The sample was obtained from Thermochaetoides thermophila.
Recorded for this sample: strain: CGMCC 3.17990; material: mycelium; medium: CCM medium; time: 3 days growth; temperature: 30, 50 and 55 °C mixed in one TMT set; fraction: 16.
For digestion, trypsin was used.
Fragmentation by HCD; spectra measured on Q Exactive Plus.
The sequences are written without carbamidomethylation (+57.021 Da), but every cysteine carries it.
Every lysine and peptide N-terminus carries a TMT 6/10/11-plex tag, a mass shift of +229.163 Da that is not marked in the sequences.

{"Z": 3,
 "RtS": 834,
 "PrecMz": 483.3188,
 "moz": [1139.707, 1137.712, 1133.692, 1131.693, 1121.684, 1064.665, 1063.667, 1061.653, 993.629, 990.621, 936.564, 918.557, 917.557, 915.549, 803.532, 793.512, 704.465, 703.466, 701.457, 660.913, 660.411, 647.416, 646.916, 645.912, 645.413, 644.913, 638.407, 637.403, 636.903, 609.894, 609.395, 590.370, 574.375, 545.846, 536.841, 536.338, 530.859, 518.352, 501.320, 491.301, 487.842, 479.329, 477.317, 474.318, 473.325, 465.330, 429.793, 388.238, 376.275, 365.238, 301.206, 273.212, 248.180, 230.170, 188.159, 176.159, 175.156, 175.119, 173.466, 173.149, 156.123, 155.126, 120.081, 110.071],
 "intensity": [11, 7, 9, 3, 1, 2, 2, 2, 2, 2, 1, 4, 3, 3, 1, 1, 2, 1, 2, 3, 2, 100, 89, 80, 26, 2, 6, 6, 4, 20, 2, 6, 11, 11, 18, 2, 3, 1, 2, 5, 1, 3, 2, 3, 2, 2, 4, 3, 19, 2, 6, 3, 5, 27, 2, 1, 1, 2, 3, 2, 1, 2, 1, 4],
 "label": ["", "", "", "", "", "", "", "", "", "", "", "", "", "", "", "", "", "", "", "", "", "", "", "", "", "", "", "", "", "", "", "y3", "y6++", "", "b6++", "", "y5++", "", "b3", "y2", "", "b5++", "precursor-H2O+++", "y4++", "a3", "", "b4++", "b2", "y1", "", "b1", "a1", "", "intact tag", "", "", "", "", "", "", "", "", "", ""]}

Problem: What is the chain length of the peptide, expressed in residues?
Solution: 7 residues.

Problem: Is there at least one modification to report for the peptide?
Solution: No, none.

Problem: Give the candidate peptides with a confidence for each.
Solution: ASLKVDK (0.99)

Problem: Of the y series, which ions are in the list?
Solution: y1, y2, y3, y4, y5 and y6.

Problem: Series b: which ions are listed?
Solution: b1, b2, b3, b4, b5 and b6.

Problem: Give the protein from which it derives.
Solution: Lactose permease-like protein (CTHT_0055680, G0SC27, Chaetomium thermophilum), residues 529 to 535.

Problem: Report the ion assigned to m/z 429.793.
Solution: The peak at m/z 429.793 is assigned to b4++, which represents the first 4 residues (ASLK), charge 2+.